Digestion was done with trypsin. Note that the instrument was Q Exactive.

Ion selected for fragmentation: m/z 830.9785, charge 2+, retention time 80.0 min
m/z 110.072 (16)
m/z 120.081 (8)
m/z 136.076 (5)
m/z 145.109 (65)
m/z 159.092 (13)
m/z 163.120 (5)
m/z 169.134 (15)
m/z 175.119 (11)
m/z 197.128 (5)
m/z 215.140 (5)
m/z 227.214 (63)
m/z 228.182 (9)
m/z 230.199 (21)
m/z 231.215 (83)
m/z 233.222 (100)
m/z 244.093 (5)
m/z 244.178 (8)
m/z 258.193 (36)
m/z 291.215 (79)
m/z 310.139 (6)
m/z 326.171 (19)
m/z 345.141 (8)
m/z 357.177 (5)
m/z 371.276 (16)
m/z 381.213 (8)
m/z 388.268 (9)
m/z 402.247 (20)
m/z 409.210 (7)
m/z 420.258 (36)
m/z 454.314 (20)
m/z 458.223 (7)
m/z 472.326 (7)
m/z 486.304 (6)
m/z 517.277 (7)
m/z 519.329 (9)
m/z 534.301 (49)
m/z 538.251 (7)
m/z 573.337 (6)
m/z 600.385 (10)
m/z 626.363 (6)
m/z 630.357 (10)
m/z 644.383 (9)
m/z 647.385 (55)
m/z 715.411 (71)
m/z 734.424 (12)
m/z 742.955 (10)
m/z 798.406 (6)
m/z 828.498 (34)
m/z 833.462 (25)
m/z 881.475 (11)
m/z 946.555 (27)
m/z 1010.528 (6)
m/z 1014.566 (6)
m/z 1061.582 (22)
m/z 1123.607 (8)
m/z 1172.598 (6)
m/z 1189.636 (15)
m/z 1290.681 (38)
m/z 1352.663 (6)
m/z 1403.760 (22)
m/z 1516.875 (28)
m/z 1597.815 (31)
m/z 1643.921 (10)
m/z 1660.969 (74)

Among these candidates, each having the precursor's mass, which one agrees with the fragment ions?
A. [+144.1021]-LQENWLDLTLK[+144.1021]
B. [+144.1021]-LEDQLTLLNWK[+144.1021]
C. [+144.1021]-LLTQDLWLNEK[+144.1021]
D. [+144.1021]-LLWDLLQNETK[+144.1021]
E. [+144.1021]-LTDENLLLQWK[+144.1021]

Option C.

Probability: 99%
Peak identities:
whole tag 145.109
imm(W) 159.092
LT-H2O internal 197.128
LT internal 215.140
a(1) 230.199
QD internal 244.093
b(1) 258.193
y(1) 291.215
TQD internal 345.141
QDL internal 357.177
b(2) 371.276
y(2)-H2O 402.247
y(2) 420.258
b(3)-H2O 454.314
LTQD internal 458.223
b(3) 472.326
y(3)-NH3 517.277
y(3) 534.301
b(4) 600.385
y(4)-NH3 630.357
y(4) 647.385
b(5) 715.411
b(6) 828.498
y(5) 833.462
y(6) 946.555
b(7) 1014.566
y(7) 1061.582
y(8)-NH3 1172.598
y(8) 1189.636
y(9) 1290.681
y(10) 1403.760